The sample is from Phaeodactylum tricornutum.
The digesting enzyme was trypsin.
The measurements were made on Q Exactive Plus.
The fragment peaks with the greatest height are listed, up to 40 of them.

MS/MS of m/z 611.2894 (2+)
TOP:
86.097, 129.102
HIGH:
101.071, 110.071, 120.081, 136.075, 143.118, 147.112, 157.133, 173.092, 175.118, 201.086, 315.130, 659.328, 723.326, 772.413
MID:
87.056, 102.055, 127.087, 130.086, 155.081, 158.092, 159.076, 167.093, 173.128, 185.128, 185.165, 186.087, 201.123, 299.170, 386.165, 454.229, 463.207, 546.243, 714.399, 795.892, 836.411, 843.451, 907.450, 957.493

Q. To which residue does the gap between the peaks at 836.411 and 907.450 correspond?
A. Gap: 71.039 | Match: alanine (A) | Residue mass: 71.037

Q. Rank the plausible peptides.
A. AENALLM(+15.99)C(+57.02)QR
Certainty: 99%

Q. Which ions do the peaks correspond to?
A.
ion	m/z
immonium L/I	86.097
y5-CH4SO+	659.328
y1+	175.118
b2+	201.086
a2+	173.092
y5+	723.326
immonium Q	101.071
b3+	315.130
y6-CH4SO+	772.413
immonium E	102.055
y6+	836.411
immonium N	87.056
y4-CH4SO+	546.243
y1-NH3+	158.092
b4+	386.165
y7-CH4SO+	843.451
y3+	463.207
y8-CH4SO+	957.493
y7++	454.229
internal NAL	299.170
y7+	907.450

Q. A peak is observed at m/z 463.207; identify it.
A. m/z 463.207 represents y3+, namely the last 3 residues (CQR), charge 1+.